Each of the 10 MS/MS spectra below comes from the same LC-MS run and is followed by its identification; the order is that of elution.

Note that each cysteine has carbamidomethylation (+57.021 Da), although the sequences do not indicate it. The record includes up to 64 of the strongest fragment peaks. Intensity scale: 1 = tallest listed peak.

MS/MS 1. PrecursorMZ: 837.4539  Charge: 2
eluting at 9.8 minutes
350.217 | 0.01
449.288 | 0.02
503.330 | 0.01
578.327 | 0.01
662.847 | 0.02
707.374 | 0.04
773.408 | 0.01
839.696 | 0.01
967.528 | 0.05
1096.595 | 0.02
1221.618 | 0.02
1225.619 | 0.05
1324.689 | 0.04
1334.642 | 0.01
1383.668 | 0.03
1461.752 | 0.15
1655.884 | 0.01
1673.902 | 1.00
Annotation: 503.330 [y4] | 967.528 [y8] | 1225.619 [y10] | 1324.689 [y11] | 662.847 [y11^2] | 1461.752 [y12] | 350.217 [b3] | 449.288 [b4] | 578.327 [b5] | 707.374 [b6] | 1673.902 [precursor]
Possible sequences: {"LVHVEEPHTETVRK": "probable"}
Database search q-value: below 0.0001
Species: Homo sapiens
Precursor neutral mass: 1672.893 Da
Residues whose order the peaks leave open: L1-V2, P7-E10, T11-K14

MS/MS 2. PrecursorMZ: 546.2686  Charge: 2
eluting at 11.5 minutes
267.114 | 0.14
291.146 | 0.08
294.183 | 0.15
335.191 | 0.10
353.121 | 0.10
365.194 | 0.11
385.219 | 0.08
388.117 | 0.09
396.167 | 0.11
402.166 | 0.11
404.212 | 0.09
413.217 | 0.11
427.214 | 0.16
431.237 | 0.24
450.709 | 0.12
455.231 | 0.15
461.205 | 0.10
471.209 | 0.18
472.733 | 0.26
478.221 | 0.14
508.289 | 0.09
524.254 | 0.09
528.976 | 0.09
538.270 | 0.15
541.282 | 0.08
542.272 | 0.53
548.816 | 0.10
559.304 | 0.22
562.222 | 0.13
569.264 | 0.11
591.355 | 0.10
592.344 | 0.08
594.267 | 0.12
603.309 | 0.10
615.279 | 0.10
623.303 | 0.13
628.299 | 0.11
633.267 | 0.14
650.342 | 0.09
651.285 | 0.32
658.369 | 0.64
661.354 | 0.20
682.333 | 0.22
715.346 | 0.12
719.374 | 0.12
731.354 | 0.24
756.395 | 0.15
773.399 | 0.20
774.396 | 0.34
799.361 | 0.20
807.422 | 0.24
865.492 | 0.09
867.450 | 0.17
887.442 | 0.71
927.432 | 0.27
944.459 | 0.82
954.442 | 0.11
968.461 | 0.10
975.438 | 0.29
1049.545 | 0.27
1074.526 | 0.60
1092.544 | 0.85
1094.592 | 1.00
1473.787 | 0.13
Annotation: 294.183 [y2] | 431.237 [y3] | 559.304 [y4] | 658.369 [y5] | 773.399 [y6] | 887.442 [y7] | 944.459 [y8] | 472.733 [y8^2] | 542.272 [y4-NH3] | 927.432 [y8-NH3] | 291.146 [a3] | 365.194 [internal-VQH]
Possible sequences: {"FGNDVQHFK": "confident"}
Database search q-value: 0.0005
Species: Homo sapiens
Precursor neutral mass: 1090.523 Da
Residues whose order the peaks leave open: F8-K9

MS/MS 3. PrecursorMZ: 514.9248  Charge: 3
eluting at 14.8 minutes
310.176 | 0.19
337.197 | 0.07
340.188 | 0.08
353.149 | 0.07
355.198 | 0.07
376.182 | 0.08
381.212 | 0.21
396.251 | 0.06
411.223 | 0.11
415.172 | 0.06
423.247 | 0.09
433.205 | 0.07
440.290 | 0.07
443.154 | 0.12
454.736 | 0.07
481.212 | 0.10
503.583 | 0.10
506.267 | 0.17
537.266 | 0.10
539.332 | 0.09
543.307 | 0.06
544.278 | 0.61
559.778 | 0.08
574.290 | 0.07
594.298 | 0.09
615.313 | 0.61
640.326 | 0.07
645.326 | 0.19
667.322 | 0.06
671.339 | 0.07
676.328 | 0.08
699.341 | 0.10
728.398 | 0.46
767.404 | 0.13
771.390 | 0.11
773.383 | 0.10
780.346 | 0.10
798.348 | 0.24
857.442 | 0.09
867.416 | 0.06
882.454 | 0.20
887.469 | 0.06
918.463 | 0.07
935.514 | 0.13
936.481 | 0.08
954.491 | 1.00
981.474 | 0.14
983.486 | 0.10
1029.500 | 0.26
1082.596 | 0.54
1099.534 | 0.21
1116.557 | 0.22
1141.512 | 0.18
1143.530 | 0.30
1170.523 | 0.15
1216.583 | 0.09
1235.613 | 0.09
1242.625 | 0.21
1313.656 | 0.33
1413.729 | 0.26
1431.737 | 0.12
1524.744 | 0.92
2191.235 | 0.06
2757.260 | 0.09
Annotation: 310.176 [y2] | 381.212 [y3] | 544.278 [y4] | 615.313 [y5] | 728.398 [y6] | 857.442 [y7] | 954.491 [y8] | 1082.596 [y9] | 1242.625 [y10] | 1313.656 [y11] | 936.481 [y8-H2O] | 699.341 [y12-NH3^2] | 798.348 [b7-NH3] | 981.474 [b9-H2O] | 1216.583 [b11-NH3] | 340.188 [internal-PEI] | 355.198 [internal-KPE] | 411.223 [internal-PEIA] | 574.290 [internal-PEIAY] | 645.326 [internal-PEIAYA]
Possible sequences: {"QTACKPEIAYAYK": "confident"}
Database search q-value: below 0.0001
Species: Homo sapiens
Precursor neutral mass: 1541.753 Da
Residues whose order the peaks leave open: Q1-T2, Y12-K13

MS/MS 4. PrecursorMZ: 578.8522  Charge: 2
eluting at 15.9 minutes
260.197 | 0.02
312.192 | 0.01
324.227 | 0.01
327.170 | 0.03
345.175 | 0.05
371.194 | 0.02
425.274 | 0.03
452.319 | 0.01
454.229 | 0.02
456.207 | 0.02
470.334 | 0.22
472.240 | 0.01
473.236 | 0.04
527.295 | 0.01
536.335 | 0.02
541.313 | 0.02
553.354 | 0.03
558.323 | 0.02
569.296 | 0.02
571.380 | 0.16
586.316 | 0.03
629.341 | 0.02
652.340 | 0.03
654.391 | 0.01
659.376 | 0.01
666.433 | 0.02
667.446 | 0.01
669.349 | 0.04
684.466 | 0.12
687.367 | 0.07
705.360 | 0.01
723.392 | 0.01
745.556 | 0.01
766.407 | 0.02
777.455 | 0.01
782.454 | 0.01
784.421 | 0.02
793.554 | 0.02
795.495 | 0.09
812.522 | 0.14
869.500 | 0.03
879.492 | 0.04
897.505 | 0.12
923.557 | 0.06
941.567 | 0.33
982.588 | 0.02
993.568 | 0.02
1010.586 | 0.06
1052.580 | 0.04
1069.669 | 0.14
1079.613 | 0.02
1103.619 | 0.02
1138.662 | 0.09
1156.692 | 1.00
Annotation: 260.197 [y2] | 470.334 [y4] | 571.380 [y5] | 684.466 [y6] | 812.522 [y7] | 941.567 [y8] | 1069.669 [y9] | 345.175 [b3] | 473.236 [b4] | 586.316 [b5] | 687.367 [b6] | 784.421 [b7] | 897.505 [b8] | 1010.586 [b9] | 667.446 [y6-NH3] | 795.495 [y7-NH3] | 923.557 [y8-H2O] | 327.170 [b3-H2O] | 456.207 [b4-NH3] | 569.296 [b5-NH3] | 766.407 [b7-H2O] | 879.492 [b8-H2O] | 993.568 [b9-NH3] | 558.323 [a5] | 659.376 [a6] | 982.588 [a9] | 1156.692 [precursor] | 312.192 [internal-LTP] | 324.227 [internal-PLI] | 371.194 [internal-EQL] | 425.274 [internal-LTPL] | 472.240 [internal-EQLT]
Possible sequences: {"SKEQLTPLIK": "confident"}
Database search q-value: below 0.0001
Species: Homo sapiens
Precursor neutral mass: 1155.690 Da
Residues whose order the peaks leave open: none

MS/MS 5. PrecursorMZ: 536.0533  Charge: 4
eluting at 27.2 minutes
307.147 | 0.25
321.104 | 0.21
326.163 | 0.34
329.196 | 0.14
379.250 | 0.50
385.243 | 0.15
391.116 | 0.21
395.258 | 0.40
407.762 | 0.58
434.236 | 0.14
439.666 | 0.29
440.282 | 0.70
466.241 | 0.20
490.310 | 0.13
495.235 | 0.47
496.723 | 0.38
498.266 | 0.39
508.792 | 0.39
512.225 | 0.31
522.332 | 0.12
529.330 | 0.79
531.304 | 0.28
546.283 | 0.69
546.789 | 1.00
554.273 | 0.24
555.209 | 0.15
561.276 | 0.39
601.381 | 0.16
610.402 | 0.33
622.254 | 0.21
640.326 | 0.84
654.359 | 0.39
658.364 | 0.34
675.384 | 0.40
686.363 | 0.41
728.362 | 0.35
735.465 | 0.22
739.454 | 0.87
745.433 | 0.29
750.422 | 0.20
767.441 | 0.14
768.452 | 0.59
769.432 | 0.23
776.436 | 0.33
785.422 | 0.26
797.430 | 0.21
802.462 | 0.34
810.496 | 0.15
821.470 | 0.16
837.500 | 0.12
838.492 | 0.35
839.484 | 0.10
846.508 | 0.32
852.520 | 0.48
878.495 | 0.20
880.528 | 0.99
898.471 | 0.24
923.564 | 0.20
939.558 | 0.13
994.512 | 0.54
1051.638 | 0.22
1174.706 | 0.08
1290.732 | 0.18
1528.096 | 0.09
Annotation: 307.147 [y2] | 640.326 [y5] | 994.512 [y9] | 546.283 [y10^2] | 739.454 [b7]
Possible sequences: {"VALEGLRPTIPPGISPHVCK": "probable"}
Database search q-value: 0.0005
Species: Homo sapiens
Precursor neutral mass: 2140.184 Da
Residues whose order the peaks leave open: V1-R7, P8-I10, P12-S15, P16-V18, C19-K20

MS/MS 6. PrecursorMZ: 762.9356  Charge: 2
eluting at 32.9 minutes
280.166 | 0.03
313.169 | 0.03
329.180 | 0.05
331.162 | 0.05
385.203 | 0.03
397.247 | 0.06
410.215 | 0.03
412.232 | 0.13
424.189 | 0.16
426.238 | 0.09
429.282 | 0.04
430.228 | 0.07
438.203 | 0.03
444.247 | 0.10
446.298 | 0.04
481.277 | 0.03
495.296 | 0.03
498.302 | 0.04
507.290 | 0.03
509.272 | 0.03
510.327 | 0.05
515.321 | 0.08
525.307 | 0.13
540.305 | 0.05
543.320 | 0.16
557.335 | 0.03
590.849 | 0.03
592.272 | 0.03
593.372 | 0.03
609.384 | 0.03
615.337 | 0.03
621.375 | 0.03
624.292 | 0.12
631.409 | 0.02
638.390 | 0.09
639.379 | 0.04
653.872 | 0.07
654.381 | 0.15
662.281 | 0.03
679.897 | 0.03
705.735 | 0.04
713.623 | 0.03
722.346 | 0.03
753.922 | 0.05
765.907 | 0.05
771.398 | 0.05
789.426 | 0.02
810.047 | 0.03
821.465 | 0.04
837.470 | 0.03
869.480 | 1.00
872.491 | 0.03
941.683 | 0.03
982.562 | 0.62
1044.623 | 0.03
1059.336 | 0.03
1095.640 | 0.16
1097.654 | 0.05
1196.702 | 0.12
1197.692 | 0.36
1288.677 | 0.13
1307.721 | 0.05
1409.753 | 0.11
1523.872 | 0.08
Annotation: 446.298 [y4] | 869.480 [y7] | 982.562 [y8] | 1095.640 [y9] | 1196.702 [y10] | 329.180 [b3] | 430.228 [b4] | 543.320 [b5] | 426.238 [y7-H2O^2] | 1307.721 [y11-NH3] | 653.872 [y11-H2O^2] | 525.307 [b5-H2O] | 638.390 [b6-H2O] | 639.379 [b6-NH3] | 515.321 [a5] | 753.922 [precursor-H2O^2] | 331.162 [internal-TQT] | 424.189 [internal-PYY] | 444.247 [internal-TQTL]
Possible sequences: {"VTQTLIPYYISVK": "probable"}
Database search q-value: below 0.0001
Species: Homo sapiens
Precursor neutral mass: 1523.857 Da
Residues whose order the peaks leave open: V1-Q3, P7-Y9, I10-K13

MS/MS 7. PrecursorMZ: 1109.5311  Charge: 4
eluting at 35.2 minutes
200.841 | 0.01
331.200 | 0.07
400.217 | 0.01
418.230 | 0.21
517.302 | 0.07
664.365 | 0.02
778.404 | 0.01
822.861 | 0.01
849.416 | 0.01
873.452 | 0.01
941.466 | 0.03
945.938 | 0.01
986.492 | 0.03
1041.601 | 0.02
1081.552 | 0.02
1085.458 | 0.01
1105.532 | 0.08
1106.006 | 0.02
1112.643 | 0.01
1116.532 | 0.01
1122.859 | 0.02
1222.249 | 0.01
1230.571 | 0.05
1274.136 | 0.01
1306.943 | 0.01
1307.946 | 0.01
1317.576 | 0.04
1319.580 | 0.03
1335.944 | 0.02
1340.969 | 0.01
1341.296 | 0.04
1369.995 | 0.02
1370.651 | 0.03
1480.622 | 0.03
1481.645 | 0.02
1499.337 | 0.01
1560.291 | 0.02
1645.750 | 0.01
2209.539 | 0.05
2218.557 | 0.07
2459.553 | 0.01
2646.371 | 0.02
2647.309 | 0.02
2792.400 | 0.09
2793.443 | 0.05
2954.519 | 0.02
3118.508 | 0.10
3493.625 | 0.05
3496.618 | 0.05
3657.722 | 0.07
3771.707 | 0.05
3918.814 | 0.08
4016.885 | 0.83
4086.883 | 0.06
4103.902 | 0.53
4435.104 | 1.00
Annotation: 331.200 [y3] | 418.230 [y4] | 517.302 [y5] | 664.365 [y6] | 778.404 [y7] | 941.466 [y8] | 1317.576 [y11] | 1480.622 [y12] | 1081.552 [b18^2] | 849.416 [b22^3] | 2792.400 [b24] | 3118.508 [b26] | 3657.722 [b30] | 3771.707 [b31] | 3918.814 [b32] | 1306.943 [b32^3] | 400.217 [y4-H2O] | 4086.883 [b34-H2O] | 4435.104 [precursor]
Possible sequences: {"INHGILYDEEKYKPFSQVPTGEVFYYSCEYNFVSPSK": "probable"}
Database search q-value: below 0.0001
Precursor neutral mass: 4434.095 Da
Residues whose order the peaks leave open: I1-V18, P19-E22, V23-F24, S27-E29, P35-K37

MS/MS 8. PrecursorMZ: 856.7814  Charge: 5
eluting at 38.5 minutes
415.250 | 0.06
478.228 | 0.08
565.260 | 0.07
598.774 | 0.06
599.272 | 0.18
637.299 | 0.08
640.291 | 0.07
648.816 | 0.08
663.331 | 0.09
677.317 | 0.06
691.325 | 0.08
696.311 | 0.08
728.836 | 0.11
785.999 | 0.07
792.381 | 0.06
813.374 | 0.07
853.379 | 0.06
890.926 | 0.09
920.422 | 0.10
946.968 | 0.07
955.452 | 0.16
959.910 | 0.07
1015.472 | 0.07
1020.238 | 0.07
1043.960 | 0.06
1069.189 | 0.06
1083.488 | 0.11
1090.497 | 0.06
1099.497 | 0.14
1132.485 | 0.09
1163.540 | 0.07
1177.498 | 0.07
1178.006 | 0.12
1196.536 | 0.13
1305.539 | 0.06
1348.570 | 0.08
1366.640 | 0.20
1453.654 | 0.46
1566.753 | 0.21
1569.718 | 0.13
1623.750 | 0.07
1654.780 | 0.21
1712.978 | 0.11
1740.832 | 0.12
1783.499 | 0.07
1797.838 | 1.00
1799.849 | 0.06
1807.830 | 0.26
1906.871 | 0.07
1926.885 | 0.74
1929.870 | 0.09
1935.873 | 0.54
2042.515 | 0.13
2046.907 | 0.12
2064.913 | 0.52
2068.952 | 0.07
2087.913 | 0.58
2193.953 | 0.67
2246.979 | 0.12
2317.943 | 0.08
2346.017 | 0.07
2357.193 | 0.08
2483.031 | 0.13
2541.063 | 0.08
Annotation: 565.260 [y4] | 920.422 [y7] | 1196.536 [y9] | 598.774 [y9^2] | 1366.640 [y11] | 1453.654 [y12] | 1566.753 [y13] | 1740.832 [y15] | 1797.838 [y16] | 1926.885 [y17] | 1043.960 [y18^2] | 696.311 [y18^3] | 663.331 [b5] | 1083.488 [b8] | 1623.750 [b12] | 1807.830 [b14] | 1935.873 [b15] | 2064.913 [b16] | 2193.953 [b17] | 1177.498 [b18^2] | 2483.031 [b19] | 2046.907 [b16-H2O] | 1305.539 [b21-NH3^2] | 1348.570 [b22-H2O^2] | 853.379 [precursor-NH3^5] | 1178.006 [b18^2 iso1]
Possible sequences: {"GKQYWEYQFQHQPSQEECEGSSLSAVFEHFAMMQR": "confident"}
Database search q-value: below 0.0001
Species: Homo sapiens
Precursor neutral mass: 4278.871 Da
Residues whose order the peaks leave open: G1-W5, E6-Q8, F9-Q12, P13-S14, A25-V26, F27-E28, H29-A31, M32-R35

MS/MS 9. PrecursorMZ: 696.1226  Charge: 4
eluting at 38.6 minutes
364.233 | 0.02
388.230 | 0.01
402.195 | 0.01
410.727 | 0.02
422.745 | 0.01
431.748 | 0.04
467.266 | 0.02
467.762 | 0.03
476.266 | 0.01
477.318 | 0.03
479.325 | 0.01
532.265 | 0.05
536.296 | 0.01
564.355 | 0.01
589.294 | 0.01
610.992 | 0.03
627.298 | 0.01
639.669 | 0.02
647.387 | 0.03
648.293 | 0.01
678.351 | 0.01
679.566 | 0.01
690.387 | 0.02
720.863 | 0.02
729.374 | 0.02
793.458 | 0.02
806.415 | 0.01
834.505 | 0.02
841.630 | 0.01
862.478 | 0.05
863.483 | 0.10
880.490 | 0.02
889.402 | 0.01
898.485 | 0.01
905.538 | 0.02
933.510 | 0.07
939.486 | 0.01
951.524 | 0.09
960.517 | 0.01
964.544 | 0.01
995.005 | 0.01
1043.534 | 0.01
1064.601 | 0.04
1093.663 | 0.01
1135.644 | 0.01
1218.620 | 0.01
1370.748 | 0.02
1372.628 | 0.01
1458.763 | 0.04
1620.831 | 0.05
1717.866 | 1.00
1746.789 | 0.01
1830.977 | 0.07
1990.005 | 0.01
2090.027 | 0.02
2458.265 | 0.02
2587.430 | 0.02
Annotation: 532.265 [y4] | 889.402 [y7] | 729.374 [y12^2] | 1620.831 [y13] | 1717.866 [y14] | 1830.977 [y15] | 610.992 [y15^3] | 995.005 [y17^2] | 364.233 [b3] | 477.318 [b4] | 564.355 [b5] | 793.458 [b7] | 880.490 [b8] | 951.524 [b9] | 476.266 [b9^2] | 1064.601 [b10] | 720.863 [y12-NH3^2] | 647.387 [b6-H2O] | 388.230 [b7-H2O^2] | 862.478 [b8-H2O] | 431.748 [b8-H2O^2] | 933.510 [b9-H2O] | 467.266 [b9-H2O^2] | 467.762 [b9-NH3^2]
Possible sequences: {"IHLISTQSAIPYALRVELEDWNGR": "probable"}
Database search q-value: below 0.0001
Species: Homo sapiens
Precursor neutral mass: 2780.461 Da
Residues whose order the peaks leave open: I1-L3, T6-Q7, A13-E17, L18-D20, W21-R24

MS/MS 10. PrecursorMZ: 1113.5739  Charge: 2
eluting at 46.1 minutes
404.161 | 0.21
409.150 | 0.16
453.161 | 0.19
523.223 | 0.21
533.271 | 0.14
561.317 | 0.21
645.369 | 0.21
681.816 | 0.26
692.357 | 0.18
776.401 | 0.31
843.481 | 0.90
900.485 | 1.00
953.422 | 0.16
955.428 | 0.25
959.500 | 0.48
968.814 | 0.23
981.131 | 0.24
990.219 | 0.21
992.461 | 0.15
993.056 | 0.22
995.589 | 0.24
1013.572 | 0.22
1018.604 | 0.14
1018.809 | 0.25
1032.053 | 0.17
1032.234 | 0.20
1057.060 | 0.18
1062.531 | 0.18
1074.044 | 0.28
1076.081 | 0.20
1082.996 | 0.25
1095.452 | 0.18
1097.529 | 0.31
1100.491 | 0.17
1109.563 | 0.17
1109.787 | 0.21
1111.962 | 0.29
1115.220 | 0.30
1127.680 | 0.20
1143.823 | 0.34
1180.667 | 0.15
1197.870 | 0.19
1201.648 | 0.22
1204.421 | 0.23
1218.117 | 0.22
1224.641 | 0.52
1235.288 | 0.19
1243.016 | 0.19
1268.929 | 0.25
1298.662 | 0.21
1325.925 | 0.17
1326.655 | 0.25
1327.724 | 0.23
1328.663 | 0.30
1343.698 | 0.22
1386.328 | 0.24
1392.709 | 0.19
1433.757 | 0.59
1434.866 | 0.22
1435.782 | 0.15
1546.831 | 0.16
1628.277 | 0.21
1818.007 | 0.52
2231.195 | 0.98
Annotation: 645.369 [y5] | 843.481 [y7] | 900.485 [y8] | 1013.572 [y9] | 1433.757 [y12] | 1546.831 [y13] | 1818.007 [y16] | 409.150 [b3] | 953.422 [b8] | 1100.491 [b9] | 1326.655 [b11] | 1298.662 [a11]
Possible sequences: {"NMYLTGLCFLLGPTQLTQR": "confident"}
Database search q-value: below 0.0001
Species: Homo sapiens
Precursor neutral mass: 2225.133 Da
Residues whose order the peaks leave open: N1-Y3, L4-G6, P13-T14, Q15-R19

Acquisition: Source species: Homo sapiens. Proteins were proteolysed with trypsin. Spectrometer: maXis.